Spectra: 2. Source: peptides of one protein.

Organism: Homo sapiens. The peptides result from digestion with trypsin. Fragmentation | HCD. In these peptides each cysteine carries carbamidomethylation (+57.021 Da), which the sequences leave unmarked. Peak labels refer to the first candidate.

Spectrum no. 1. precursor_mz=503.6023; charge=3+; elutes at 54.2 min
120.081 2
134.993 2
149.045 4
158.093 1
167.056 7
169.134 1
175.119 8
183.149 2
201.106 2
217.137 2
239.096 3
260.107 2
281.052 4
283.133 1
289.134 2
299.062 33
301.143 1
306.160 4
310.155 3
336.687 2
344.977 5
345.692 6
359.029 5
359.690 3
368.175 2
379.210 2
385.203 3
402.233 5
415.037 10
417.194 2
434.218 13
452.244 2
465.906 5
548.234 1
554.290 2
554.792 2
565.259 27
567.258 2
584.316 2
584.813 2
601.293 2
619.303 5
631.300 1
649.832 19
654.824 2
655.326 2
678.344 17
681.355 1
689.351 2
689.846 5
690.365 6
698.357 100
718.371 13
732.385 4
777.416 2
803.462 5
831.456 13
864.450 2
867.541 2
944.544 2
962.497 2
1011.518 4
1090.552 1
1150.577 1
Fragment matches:
175.119	y1 +R
306.160	y2 +M
434.218	y3 +Q
565.259	y4 +M
283.133	y4^2
678.344	y5 +L
777.416	y6 +V
864.450	y7 +S
1011.518	y8 +F
584.316	y9^2 +R
649.832	y10^2 +M
698.357	y11^2 +P
465.906	y11^3
732.385	b6
831.456	b7 +V
944.544	b8 +L
158.093	y1-17
289.134	y2-17
417.194	y3-17
548.234	y4-17
689.351	y11-18^2
689.846	y11-17^2
183.149	a2
803.462	a7
260.107	int. MQ
385.203	int. PMR
619.303	int. PMRFS
718.371	int. PMRFSV
120.081	immonium F
584.813	y9^2 M+1
Peptide: IPMRFSVLMQMR (firm)

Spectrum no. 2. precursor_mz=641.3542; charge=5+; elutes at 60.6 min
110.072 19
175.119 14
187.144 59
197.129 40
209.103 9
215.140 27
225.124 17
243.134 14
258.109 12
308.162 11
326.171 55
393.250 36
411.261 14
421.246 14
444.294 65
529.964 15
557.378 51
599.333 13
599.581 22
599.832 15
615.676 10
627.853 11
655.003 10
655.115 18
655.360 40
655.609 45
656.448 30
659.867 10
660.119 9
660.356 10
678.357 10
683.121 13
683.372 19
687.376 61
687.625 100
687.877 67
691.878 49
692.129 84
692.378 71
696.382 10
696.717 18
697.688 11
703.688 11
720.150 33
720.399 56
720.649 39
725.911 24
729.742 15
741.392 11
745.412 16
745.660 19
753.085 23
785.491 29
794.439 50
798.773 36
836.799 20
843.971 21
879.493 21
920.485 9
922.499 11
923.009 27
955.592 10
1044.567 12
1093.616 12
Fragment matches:
175.119	y1 +R
444.294	y4 +GLV
557.378	y5 +L
656.448	y6 +V
785.491	y7 +E
393.250	y7^2
955.592	y9 +GL
725.911	y13^2
794.439	y14^2 +H
529.964	y14^3
843.971	y15^2 +V
879.493	y16^2 +A
923.009	y17^2 +S
615.676	y17^3
696.382	y19^3 +EI
1093.616	y20^2 +V
753.085	y21^3 +A
798.773	y22^3 +H
225.124	b2 +[Gln->pyro-Glu]-QL
326.171	b3 +T
920.485	b17^2
308.162	b3-18
421.246	b4-18
197.129	a2
110.072	immonium H
696.717	y19^3 M+1
Peptide: [Gln->pyro-Glu]-QLTLEQLHAVEISAVHSRDHGLEVLGLVR (firm)

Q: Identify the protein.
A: Tudor-interacting repair regulator protein (NUDT16L1, Q9BRJ7).

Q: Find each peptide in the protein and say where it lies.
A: IPMRFSVLMQMR (44-55), QLTLEQLHAVEISAVHSRDHGLEVLGLVR (116-144).

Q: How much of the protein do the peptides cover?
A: 41 of the 211 residues, or 19%.